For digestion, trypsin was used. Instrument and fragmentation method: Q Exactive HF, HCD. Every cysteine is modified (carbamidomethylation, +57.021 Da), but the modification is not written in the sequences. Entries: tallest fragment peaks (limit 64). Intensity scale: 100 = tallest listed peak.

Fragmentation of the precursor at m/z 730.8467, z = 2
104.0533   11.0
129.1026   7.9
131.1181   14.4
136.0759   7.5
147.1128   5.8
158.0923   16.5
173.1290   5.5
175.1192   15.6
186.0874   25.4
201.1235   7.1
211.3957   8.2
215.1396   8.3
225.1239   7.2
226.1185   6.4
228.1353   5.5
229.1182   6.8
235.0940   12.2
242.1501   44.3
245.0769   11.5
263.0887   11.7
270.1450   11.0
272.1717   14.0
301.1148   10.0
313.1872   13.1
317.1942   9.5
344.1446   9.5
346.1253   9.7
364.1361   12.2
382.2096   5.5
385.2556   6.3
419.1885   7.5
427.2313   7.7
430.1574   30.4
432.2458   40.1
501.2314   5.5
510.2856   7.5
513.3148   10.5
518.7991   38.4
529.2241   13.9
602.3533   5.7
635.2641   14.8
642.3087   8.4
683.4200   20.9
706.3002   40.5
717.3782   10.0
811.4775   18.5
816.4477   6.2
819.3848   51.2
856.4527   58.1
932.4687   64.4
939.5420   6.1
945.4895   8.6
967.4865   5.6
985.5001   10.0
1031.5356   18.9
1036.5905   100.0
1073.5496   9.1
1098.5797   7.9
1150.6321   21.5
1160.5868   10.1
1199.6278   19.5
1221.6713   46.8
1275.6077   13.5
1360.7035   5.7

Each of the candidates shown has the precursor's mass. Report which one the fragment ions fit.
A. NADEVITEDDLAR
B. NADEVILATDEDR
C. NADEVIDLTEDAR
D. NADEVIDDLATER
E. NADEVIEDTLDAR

B, i.e. NADEVILATDEDR.

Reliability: very strong
Annotated peaks:
- y1, 175.1192
- y3, 419.1885
- y5, 635.2641
- y6, 706.3002
- y7, 819.3848
- y8, 932.4687
- y9, 1031.5356
- y10, 1160.5868
- y11, 1275.6077
- b2, 186.0874
- b3, 301.1148
- b4, 430.1574
- b5, 529.2241
- b6, 642.3087
- a2, 158.0923
- a5, 501.2314
- int(DEV), 344.1446
- int(TDE), 346.1253